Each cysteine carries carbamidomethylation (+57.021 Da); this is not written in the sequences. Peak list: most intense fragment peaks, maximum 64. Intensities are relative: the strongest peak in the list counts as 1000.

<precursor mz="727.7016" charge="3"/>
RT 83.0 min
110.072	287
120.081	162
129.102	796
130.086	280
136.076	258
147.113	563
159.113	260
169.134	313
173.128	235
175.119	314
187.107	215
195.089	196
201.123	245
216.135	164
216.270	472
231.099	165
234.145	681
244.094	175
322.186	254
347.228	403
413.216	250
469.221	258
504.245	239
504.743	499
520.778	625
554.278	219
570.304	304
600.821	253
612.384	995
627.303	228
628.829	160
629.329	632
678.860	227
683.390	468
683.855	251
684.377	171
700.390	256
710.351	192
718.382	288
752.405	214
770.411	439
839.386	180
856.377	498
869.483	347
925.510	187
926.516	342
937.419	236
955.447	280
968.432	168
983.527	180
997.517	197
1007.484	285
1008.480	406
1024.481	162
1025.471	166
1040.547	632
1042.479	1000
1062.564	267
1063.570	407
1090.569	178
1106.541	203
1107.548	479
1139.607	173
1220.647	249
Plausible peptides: {"RGDQLLSVNGVSVEGEQHEK": "very strong"}
PTMs: none; Molecular formula: C90H149N29O34; Calculated mass: 2180.0822 Da; Precursor mass error: +0.4 ppm; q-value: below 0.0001; From protein: Protein lin-7 homolog B (LIN7B, Q9HAP6); Neutral mass: 2180.083 Da; Order not shown by the fragments: R1-L5, E14-Q17, H18-E19
Explained peaks:
imm. H	110.07
y1-H2O	129.10
y1-NH3	130.09
y1	147.11
y3	413.22
y8-H2O++	469.22
b10++	520.78
b5	570.30
b6	683.39
b7-H2O	752.41
b7	770.41
y7	856.38
b8	869.48
y8	955.45
b9	983.53
b10	1040.55
y9	1042.48
b11	1139.61

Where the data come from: The sample material stems from Homo sapiens. Sample details: material: brain tissue; clinical group: idiopathic Parkinson's disease. The peptides result from digestion with trypsin. MS/MS on Q Exactive HF, fragmentation by HCD.